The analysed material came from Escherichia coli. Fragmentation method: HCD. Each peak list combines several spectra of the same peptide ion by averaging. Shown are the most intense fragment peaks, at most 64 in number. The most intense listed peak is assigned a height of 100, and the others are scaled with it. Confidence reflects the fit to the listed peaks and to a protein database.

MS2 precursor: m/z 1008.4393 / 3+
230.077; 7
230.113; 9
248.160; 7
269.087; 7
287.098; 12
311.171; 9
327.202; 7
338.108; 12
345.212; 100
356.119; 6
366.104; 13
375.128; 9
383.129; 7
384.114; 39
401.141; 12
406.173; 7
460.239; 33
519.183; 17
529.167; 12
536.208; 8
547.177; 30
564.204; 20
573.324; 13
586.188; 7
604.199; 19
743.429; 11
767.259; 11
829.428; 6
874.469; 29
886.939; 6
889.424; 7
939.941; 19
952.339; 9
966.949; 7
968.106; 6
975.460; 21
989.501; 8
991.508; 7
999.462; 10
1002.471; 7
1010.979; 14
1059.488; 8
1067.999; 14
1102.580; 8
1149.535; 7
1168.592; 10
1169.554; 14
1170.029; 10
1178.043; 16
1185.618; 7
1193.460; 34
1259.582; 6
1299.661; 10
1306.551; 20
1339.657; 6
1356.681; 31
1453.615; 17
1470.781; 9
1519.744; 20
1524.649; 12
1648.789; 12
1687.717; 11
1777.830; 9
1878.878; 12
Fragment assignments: 248.160 (y2 +TK); 345.212 (y3 +P); 460.239 (y4 +D); 573.324 (y5 +L); 743.429 (y7 +GI); 874.469 (y8 +M); 989.501 (y9 +D); 1102.580 (y10 +I); 230.077 (b3 +GGD); 287.098 (b4 +G); 401.141 (b5 +N); 564.204 (b6 +Y); 327.202 (y3-H2O); 269.087 (b4-H2O); 383.129 (b5-H2O); 384.114 (b5-NH3); 547.177 (b6-NH3); 604.199 (b7-NH3); 767.259 (b8-NH3); 952.339 (b10-NH3); 536.208 (a6); 230.113 (internal AT(+57.02)); 406.173 (internal GYNA)
Call: GGDGNYGYNAAT(+57.02)EEYGNMIDMGILDPTK
Confidence in the match: high, 90%
Other possibilities: n/a
Modifications: carbamidomethylation on T12
Molecular formula: C128H191N33O48S2
Monoisotopic mass: 3022.2961 Da
Explained intensity: 46%
Cleavages seen: 12 of 27
Protein match: Chaperonin GroEL (groEL, P0A6F5)
Location: 471-498
Residues the ladder does not order: G1-D3, G7-M18, G22-I23, T27-K28